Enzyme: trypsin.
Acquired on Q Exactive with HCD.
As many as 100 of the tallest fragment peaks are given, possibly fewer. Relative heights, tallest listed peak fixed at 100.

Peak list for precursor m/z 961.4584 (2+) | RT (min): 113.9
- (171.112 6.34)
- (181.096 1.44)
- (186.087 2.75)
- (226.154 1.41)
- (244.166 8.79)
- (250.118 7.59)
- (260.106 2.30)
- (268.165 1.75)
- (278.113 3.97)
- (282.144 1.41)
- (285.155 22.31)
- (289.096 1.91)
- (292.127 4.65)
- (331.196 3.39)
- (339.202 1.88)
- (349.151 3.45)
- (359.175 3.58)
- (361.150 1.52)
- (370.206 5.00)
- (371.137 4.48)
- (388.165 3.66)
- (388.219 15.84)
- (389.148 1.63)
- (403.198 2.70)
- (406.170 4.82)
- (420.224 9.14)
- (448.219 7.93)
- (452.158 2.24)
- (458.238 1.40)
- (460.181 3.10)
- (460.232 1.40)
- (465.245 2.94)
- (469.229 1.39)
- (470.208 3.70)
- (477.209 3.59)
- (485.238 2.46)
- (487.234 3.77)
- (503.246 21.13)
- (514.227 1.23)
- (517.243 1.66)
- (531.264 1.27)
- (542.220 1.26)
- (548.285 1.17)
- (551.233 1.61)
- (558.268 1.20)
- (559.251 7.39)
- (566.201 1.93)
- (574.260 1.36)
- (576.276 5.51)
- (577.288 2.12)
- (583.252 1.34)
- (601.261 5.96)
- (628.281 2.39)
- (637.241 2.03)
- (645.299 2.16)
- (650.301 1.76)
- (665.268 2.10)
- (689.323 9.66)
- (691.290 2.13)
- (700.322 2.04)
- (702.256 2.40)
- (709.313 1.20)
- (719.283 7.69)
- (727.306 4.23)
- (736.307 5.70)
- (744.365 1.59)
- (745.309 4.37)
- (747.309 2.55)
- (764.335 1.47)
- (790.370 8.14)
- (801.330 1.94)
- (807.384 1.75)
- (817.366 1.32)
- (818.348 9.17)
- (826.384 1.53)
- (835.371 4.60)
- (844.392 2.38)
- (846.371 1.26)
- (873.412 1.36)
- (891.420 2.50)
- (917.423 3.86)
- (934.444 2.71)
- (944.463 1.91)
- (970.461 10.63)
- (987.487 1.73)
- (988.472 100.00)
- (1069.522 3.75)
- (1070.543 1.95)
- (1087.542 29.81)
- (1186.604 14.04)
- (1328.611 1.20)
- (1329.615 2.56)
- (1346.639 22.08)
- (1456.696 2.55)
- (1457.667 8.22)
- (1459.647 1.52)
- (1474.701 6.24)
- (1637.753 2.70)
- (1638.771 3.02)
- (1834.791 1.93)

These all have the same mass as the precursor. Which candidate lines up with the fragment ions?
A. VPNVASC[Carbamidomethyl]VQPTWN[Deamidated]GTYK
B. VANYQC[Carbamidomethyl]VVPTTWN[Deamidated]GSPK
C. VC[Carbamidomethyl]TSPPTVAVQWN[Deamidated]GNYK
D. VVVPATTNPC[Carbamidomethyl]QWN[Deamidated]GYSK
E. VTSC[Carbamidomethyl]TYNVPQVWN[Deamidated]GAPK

VANYQC[Carbamidomethyl]VVPTTWN[Deamidated]GSPK (B). Matched b and y ions stand at 0 for A, 20 for B, 2 for C, 1 for D and 1 for E.

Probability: 99%
Ion assignments: 171.112 is b2; 186.087 is internal AN; 226.154 is y2-H2O; 244.166 is y2; 250.118 is internal NY-CO; 260.106 is internal C[Carbamidomethyl]V; 278.113 is internal NY; 285.155 is b3; 289.096 is internal QC[Carbamidomethyl]; 292.127 is internal YQ; 331.196 is y3; 349.151 is internal ANY; 359.175 is internal C[Carbamidomethyl]VV; 370.206 is y4-H2O; 388.165 is internal QC[Carbamidomethyl]V; 388.219 is y4; 406.170 is internal NYQ; 420.224 is a4; 448.219 is b4; 452.158 is internal YQC[Carbamidomethyl]; 460.181 is internal TWN[Deamidated]G; 477.209 is internal ANYQ; 485.238 is y5-H2O; 487.234 is internal QC[Carbamidomethyl]VV; 503.246 is y5; 548.285 is a5; 558.268 is b5-H2O; 559.251 is b5-NH3; 566.201 is internal NYQC[Carbamidomethyl]; 576.276 is b5; 601.261 is internal PTTWN[Deamidated]; 689.323 is y6; 719.283 is b6-NH3; 736.307 is b6; 790.370 is y7; 807.384 is a7; 817.366 is b7-H2O; 818.348 is b7-NH3; 835.371 is b7; 873.412 is y8-H2O; 891.420 is y8; 917.423 is b8-NH3; 934.444 is b8; 970.461 is y9-H2O; 988.472 is y9; 1069.522 is y10-H2O; 1087.542 is y10; 1186.604 is y11; 1329.615 is y12-NH3; 1346.639 is y12; 1456.696 is y13-H2O; 1457.667 is y13-NH3; 1474.701 is y13; 1637.753 is y14